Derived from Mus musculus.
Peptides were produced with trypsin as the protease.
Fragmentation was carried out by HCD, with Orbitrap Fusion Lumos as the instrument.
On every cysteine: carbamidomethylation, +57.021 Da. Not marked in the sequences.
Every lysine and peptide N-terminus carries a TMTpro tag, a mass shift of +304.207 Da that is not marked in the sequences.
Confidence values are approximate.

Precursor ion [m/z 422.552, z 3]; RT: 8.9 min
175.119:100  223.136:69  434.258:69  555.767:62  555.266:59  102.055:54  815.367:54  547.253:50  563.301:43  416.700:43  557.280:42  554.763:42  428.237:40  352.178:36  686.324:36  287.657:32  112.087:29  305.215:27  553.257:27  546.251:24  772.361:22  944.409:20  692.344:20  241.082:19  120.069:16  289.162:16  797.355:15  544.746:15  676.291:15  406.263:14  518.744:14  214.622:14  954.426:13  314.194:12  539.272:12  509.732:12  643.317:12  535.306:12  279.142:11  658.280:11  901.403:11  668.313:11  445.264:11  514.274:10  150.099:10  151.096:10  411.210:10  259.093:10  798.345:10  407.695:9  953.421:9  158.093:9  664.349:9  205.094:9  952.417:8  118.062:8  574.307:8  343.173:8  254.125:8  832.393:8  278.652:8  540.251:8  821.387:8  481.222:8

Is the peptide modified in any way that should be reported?
No.

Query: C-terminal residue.
Arginine, R.

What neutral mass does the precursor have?
With 1.00728 as the proton mass, (m/z − 1.00728) × 3 = 1264.634 Da.

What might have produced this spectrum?
EEEENRR
Assignment confidence: 0.99

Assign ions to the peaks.
175.119 is y1; 445.264 is y3; 223.136 is y3²⁺; 574.307 is y4; 287.657 is y4²⁺; 352.178 is y5²⁺; 832.393 is y6; 416.700 is y6²⁺; 434.258 is b1; 563.301 is b2; 692.344 is b3; 821.387 is b4; 158.093 is y1-NH3; 314.194 is y2-NH3; 428.237 is y3-NH3; 214.622 is y3-NH3²⁺; 557.280 is y4-NH3; 278.652 is y4-H2O²⁺; 279.142 is y4-NH3²⁺; 686.324 is y5-NH3; 343.173 is y5-H2O²⁺; 815.367 is y6-NH3; 407.695 is y6-H2O²⁺; 406.263 is a1; 535.306 is a2; 664.349 is a3; 241.082 is int. EE-H2O; 259.093 is int. EE; 102.055 is imm(E); 112.087 is imm(R-NH3); 305.215 is whole tag

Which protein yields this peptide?
Troponin T, cardiac muscle (Tnnt2, P50752), residues 173 to 179.

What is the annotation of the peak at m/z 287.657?
m/z 287.657 represents y4²⁺, namely the last 4 residues (ENRR), charge 2+.